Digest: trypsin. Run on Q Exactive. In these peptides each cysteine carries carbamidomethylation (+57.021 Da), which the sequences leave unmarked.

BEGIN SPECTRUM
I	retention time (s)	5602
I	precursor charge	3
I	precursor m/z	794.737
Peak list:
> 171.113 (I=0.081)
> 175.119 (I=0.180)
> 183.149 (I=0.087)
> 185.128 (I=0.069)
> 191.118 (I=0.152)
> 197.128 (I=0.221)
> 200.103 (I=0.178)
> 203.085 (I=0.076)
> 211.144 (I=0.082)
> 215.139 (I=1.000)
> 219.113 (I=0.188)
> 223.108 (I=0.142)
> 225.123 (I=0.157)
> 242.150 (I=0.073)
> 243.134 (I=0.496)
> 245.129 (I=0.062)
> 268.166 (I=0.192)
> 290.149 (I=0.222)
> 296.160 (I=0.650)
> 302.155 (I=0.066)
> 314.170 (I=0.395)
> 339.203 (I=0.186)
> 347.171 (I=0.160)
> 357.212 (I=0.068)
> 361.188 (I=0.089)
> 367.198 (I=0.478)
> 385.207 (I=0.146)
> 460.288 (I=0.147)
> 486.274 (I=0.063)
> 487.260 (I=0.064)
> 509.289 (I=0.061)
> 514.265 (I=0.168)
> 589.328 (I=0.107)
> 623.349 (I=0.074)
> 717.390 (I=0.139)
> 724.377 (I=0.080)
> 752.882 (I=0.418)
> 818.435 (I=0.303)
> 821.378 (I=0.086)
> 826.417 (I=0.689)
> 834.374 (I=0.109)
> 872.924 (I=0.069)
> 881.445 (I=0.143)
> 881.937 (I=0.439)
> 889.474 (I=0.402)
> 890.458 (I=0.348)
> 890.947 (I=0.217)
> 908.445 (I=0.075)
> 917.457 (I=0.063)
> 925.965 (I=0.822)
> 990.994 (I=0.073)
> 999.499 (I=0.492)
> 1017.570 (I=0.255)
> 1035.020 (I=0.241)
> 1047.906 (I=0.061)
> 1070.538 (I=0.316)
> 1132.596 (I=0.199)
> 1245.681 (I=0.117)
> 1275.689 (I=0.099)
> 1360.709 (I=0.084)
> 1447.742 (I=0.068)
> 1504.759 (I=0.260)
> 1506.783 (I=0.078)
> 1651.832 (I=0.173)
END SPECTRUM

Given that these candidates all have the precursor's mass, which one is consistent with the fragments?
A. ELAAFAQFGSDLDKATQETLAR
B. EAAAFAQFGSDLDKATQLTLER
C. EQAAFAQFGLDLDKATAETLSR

It is A, ELAAFAQFGSDLDKATQETLAR.

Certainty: 99%
Identified fragments: y1 at 175.119, int LA at 185.128, int AF-CO at 191.118, int AQ at 200.103, a2 at 215.139, int AF at 219.113, b2-H2O at 225.123, b2 at 243.134, int AAF at 290.149, b3-H2O at 296.160, b3 at 314.170, int FAQ at 347.171, a4 at 357.212, int AAFA at 361.188, b4-H2O at 367.198, b4 at 385.207, y4 at 460.288, y9++ at 509.289, b5-H2O at 514.265, y5 at 589.328, y11++ at 623.349, y6 at 717.390, y13++ at 724.377, y14++ at 752.882, y7 at 818.435, y15++ at 826.417, y16-H2O++ at 881.445, y16-NH3++ at 881.937, y8 at 889.474, b9-H2O at 917.457, y17++ at 925.965, y18-NH3++ at 990.994, y18++ at 999.499, y9 at 1017.570, y19++ at 1035.020, y20++ at 1070.538, y10 at 1132.596, y11 at 1245.681, y12 at 1360.709, y13 at 1447.742, y14 at 1504.759, y15 at 1651.832